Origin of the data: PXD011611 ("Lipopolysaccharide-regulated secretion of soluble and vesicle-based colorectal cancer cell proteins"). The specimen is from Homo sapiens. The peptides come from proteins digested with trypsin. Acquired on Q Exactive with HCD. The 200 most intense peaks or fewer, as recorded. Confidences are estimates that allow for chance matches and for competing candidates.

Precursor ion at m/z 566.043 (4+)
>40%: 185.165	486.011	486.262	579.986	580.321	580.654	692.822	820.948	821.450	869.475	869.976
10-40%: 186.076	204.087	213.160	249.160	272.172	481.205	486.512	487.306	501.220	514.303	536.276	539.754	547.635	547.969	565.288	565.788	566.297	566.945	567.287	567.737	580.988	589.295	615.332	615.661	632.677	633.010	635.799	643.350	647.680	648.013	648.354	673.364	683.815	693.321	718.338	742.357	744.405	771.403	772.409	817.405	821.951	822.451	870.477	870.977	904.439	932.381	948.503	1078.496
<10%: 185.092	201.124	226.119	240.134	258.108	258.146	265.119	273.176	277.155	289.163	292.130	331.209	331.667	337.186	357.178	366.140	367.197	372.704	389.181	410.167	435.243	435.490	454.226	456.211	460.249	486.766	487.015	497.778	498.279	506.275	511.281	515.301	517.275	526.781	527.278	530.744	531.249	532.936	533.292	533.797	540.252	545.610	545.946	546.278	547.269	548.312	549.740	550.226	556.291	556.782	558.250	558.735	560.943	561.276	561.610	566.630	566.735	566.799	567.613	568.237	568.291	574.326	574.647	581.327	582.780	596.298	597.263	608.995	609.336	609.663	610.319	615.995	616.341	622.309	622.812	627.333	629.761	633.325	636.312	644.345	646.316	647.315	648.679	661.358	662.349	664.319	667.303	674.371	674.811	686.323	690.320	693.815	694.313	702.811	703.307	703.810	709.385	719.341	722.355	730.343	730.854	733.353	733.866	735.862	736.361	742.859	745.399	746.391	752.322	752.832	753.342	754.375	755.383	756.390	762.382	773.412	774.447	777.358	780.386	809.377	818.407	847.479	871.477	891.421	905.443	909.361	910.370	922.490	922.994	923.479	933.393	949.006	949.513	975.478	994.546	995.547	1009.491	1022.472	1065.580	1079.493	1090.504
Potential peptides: {"ASPPARPTVAGFAGESKPR with O-linked sugar of composition HexNAc1Hex1 (+365.132 Da) (unlocalised)": "probable"}
Precursor neutral mass: 2260.143 Da
Peaks accounted for:
* 272.172 = y2
* 673.364 = y6
* 337.186 = y6++
* 744.405 = y7
* 372.704 = y7++
* 820.948 = y16++
* 547.635 = y16+++
* 869.475 = y17++
* 579.986 = y17+++
* 435.243 = y17++++
* 580.321 = b6
* 186.076 = HexNAc-H2O
* 204.087 = HexNAc
* 366.140 = HexHexNAc
* 632.677 = Y0+++
* 258.108 = int AGE
* 273.176 = y2 iso1
* 435.490 = y17++++ iso1
* 547.969 = y16+++ iso1
* 581.327 = b6 iso1
* 633.010 = Y0+++ iso1
* 674.371 = y6 iso1
* 821.450 = y16++ iso1
* 821.951 = y16++ iso2
* 822.451 = y16++ iso3
* 869.976 = y17++ iso1
* 870.477 = y17++ iso2
* 870.977 = y17++ iso3